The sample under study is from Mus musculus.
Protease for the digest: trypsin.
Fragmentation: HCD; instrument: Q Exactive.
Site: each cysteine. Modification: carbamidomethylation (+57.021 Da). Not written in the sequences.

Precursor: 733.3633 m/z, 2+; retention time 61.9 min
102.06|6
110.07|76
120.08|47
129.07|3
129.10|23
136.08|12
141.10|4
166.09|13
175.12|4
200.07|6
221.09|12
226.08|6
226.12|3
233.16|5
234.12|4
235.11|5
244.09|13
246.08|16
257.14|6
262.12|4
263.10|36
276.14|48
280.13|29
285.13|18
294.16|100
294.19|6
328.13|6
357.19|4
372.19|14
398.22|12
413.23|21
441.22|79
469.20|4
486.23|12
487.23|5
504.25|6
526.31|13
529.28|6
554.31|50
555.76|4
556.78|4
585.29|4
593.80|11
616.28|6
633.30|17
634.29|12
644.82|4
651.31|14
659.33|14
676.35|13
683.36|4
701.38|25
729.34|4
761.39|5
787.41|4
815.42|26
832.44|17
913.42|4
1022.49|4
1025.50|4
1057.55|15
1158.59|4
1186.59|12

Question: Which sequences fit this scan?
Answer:
1. GVHFIFNK(gg)ENF [99%]

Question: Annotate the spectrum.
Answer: imm. E (102.06); imm. H (110.07); imm. F (120.08); a2 (129.10); y1 (166.09); EN-H2O internal (226.08); EN internal (244.09); HF-CO internal (257.14); y2-H2O (262.12); y2-NH3 (263.10); b3-H2O (276.14); y2 (280.13); HF internal (285.13); b3 (294.16); NK(gg) internal (357.19); K(gg)E internal (372.19); HFI internal (398.22); a4 (413.23); b4 (441.22); NK(gg)E internal (486.23); y7-H2O++ (504.25); a5 (526.31); b8++ (529.28); b5 (554.31); b9-NH3++ (585.29); b9++ (593.80); y4-H2O (633.30); y4-NH3 (634.29); y4 (651.31); b6-H2O (683.36); b6 (701.38); b7 (815.42); y7 (1025.50); b8 (1057.55); b9 (1186.59)

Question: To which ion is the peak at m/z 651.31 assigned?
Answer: The identity of the m/z 651.31 peak is y4: the last 4 residues (KENF), charge 1+.

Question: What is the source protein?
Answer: NADPH oxidase 2 (Cybb, Q61093), residues 560 to 570.

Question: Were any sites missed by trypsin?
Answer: No missed sites.

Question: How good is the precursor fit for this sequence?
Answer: theoretical_mz=733.3648; error=-2.0 ppm.